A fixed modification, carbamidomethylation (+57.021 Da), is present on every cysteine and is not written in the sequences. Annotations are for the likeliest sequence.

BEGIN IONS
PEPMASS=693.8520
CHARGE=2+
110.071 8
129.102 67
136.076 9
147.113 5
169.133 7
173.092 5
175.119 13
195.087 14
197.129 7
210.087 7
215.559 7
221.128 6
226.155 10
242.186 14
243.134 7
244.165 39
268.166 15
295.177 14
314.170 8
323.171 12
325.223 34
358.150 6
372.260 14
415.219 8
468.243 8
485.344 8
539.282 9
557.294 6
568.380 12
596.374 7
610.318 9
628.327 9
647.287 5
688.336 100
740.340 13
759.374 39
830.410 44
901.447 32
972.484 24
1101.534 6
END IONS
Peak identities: b2 = 173.092 | y1 = 175.119 | LE internal = 243.134 | b3-H2O = 268.166 | LEA internal = 314.170 | b4 = 415.219 | b5-H2O = 468.243 | b6-H2O = 539.282 | b6 = 557.294 | b7-H2O = 610.318 | b7 = 628.327 | y7 = 688.336 | y8 = 759.374 | y9 = 830.410 | y10 = 901.447 | y11 = 972.484 | y12 = 1101.534
Possible peptides: {"ATLEAAAAPGGSSQR": "99%"}
PTMs: none
Formula: C56H95N19O22
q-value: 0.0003
From protein: Glycosyltransferase (LOC100841252, I1I4B4)
Species: Brachypodium distachyon
Order not shown by the fragments: A1-T2, P9-Q14

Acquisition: Taxonomy: Brachypodium distachyon. Experimental condition: material: leaf; health: healthy; extract: co-immunoprecipitation eluate, in-gel trypsin digest. Proteolysis: trypsin. The experiment used Q Exactive HF as its mass spectrometer. Multiply charged fragments may be listed at their singly charged m/z, since the data were charge-deconvoluted.